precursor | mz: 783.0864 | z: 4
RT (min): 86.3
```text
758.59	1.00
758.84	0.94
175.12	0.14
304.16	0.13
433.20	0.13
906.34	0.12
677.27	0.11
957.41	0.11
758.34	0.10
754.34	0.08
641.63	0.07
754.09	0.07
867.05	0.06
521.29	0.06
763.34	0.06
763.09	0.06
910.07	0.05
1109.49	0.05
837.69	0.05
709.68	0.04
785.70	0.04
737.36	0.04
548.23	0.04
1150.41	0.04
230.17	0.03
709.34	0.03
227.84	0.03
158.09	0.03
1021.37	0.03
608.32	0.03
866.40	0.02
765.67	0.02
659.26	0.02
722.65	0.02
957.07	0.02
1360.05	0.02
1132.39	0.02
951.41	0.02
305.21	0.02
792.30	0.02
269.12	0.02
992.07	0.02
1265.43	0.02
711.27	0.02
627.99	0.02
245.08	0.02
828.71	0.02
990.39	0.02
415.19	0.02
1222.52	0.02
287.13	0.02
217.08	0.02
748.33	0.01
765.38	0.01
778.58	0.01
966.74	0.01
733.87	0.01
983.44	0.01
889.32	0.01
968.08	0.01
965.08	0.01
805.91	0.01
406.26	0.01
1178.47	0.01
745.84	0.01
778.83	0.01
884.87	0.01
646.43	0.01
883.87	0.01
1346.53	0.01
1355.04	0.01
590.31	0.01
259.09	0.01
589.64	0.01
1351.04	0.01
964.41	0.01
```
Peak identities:
175.12 → y1 +R
304.16 → y2 +E
433.20 → y3 +E
548.23 → y4 +D
677.27 → y5 +E
792.30 → y6 +D
906.34 → y7 +N
1021.37 → y8 +D
1150.41 → y9 +E
1265.43 → y10 +D
711.27 → y11++ +R
406.26 → b1 +(tmtpro)-T
521.29 → b2 +D
608.32 → b3 +S
737.36 → b4 +E
866.40 → b5 +E
1109.49 → b7 +QD
158.09 → y1-NH3
287.13 → y2-NH3
415.19 → y3-H2O
659.26 → y5-H2O
889.32 → y7-NH3
1132.39 → y9-H2O
590.31 → b3-H2O
805.91 → b9-H3PO4++
758.59 → precursor-H3PO4++++
778.58 → precursor-H2O++++
778.83 → precursor-NH3++++
217.08 → int. SE
245.08 → int. DE
259.09 → int. EE
305.21 → whole tag
758.84 → precursor-H3PO4++++ isotope
Candidate: (tmtpro)-TDSEEQDK(tmtpro)S(ph)RDEDNDEDEER
Confidence in the match: confident
Elemental formula: C107[13C]14H192N31[15N]4O59P
Calculated mass: 3128.3188 Da
Precursor mass error: -0.7 ppm
From protein: DNA polymerase epsilon subunit 3 (POLE3, Q9NRF9)
Location: 114-133
Species: Homo sapiens
Neutral mass: 3128.316 Da
Order not fixed by the main ion series: Q6-D7, K8-S9

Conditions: Taxonomy: Homo sapiens. The study identifies TBK1 phosphorylation targets linked to ALS/FTD by comparing isogenic induced pluripotent stem cell lines with different TBK1 genotypes, both as proliferating stem cells and as induced excitatory neurons. Samples were multiplexed with TMTpro 18-plex labels and analysed by phosphoproteomics normalised to protein abundance. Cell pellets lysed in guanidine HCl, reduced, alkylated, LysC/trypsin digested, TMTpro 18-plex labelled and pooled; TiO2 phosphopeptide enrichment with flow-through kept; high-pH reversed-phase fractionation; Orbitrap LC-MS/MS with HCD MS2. Experimental condition: method: TMTpro 18-plex, Orbitrap HCD MS2. Protein cleavage by trypsin. Fragmentation = HCD.